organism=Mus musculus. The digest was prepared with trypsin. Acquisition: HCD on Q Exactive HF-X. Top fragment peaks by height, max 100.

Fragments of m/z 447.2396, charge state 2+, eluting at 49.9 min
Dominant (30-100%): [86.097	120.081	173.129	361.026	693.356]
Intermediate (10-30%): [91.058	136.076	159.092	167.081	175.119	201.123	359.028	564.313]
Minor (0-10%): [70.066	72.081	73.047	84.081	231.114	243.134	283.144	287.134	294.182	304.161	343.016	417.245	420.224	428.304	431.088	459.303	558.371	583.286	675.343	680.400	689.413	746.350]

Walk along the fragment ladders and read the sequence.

For precursor m/z 447.2396 and charge 2+: neutral mass 892.465 Da.

With water plus a proton (19.018) as the starting point, the y ladder from the C-terminus reads:
y1 175.119: +156.101 = R
y2 304.161: +129.042 = E
y3 417.245: +113.084 = L/I
y4 564.313: +147.068 = F
y5 693.356: +129.043 = E
MH+ exceeds the last y ion by 200.12, corresponding to a mass that would fit L/I + S, or T + V

The steps fix [200.12 Da]EFLER, where a mass stands for residues that they leave open. Mass does not tell L from I, so L stands for either.

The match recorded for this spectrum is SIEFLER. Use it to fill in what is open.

200.12: SI, 200.116 by calculation
Its calculated mass is 892.465 Da, and the precursor gives 892.465.

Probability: 99%
Fragment matches: 173.129 = a2+; 86.097 = imm(L/I); 120.081 = imm(F); 693.356 = y5+; 175.119 = y1+; 201.123 = b2+; 564.313 = y4+; 417.245 = y3+; 675.343 = y5-H2O+; 304.161 = y2+; 243.134 = int IE; 287.134 = y2-NH3+